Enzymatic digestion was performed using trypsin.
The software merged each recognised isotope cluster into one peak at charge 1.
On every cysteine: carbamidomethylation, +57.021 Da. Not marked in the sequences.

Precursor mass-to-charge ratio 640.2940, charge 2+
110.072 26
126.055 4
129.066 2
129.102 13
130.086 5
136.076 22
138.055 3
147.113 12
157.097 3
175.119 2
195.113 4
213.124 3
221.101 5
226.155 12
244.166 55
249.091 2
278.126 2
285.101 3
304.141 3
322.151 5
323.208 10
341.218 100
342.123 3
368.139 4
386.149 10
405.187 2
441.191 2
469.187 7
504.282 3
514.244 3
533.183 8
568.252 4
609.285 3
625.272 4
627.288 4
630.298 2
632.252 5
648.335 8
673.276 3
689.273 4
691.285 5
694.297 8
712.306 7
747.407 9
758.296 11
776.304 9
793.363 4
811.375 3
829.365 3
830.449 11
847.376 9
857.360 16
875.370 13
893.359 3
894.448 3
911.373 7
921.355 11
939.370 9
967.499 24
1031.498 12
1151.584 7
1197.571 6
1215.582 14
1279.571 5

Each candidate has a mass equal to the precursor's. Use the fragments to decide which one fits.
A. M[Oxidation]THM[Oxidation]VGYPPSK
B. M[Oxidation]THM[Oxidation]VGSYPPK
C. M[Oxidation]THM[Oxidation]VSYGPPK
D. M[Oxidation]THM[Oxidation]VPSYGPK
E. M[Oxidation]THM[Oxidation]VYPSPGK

B, namely M[Oxidation]THM[Oxidation]VGSYPPK. Number of matched b and y ions: 10 for A, 14 for B, 12 for C, 10 for D and 9 for E.

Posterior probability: 0.99
Assigned peaks:
147.113  y1+
244.166  y2+
341.218  y3+
504.282  y4+
648.335  y6+
747.407  y7+
1031.498  y9+
249.091  b2+
386.149  b3+
533.183  b4+
632.252  b5+
689.273  b6+
776.304  b7+
939.370  b8+
129.102  y1-H2O+
130.086  y1-NH3+
226.155  y2-H2O+
323.208  y3-H2O+
967.499  y9-CH4SO+
322.151  b3-CH4SO+
368.139  b3-H2O+
469.187  b4-CH4SO+
568.252  b5-CH4SO+
625.272  b6-CH4SO+
712.306  b7-CH4SO+
758.296  b7-H2O+
875.370  b8-CH4SO+
921.355  b8-H2O+
911.373  a8+
157.097  internal VG
195.113  internal PP
285.101  internal HM[Oxidation]
441.191  internal HM[Oxidation]VG
110.072  imm(H)
136.076  imm(Y)